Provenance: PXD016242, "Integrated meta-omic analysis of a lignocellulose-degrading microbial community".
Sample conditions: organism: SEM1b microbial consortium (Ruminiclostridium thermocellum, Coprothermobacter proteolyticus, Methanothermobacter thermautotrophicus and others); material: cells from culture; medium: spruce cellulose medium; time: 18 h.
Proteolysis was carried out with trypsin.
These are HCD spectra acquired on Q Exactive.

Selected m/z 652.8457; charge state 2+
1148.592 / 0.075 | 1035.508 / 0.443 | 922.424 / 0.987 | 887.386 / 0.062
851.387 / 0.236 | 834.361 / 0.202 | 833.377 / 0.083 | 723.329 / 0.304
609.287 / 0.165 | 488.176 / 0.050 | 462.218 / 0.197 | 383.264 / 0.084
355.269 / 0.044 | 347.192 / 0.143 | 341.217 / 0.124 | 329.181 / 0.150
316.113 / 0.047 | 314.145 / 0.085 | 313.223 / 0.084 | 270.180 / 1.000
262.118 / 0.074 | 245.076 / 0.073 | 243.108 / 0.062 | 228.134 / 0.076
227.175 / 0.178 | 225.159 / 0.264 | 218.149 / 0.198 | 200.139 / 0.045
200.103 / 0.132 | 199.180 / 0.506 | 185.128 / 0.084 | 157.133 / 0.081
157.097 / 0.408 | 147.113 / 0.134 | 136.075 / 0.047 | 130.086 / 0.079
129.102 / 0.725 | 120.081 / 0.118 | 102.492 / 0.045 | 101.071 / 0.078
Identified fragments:
| m/z | ion |
|---|---|
| 101.071 | Q immonium |
| 120.081 | F immonium |
| 129.102 | a2 |
| 130.086 | y1-17 |
| 147.113 | y1 |
| 157.097 | b2 |
| 157.133 | int(IA-28) |
| 185.128 | int(IA) |
| 199.180 | int(II-28) |
| 200.103 | int(AQ) |
| 200.139 | y2-18 |
| 218.149 | y2 |
| 227.175 | int(II) |
| 243.108 | int(QN) |
| 245.076 | int(DE) |
| 262.118 | int(NF) |
| 270.180 | b3 |
| 314.145 | int(AQN) |
| 316.113 | int(DEA) |
| 329.181 | y3-18 |
| 347.192 | y3 |
| 355.269 | a4 |
| 383.264 | b4 |
| 462.218 | y4 |
| 609.287 | y5 |
| 723.329 | y6 |
| 833.377 | y7-18 |
| 834.361 | y7-17 |
| 851.387 | y7 |
| 922.424 | y8 |
| 1035.508 | y9 |
| 1148.592 | y10 |
Top candidate: GVIIAQNFDEAK, 0.99
Modified residues: none; Elemental formula: C58H93N15O19; Theoretical neutral mass: 1303.6772 Da; Share of listed intensity explained: 91%; Bonds covered: 10 of 11; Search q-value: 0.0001; Protein match: Phosphoribosylamine--glycine ligase (purD, A3DEU8); Location: 152-163; Order not fixed by the main ion series: G1-V2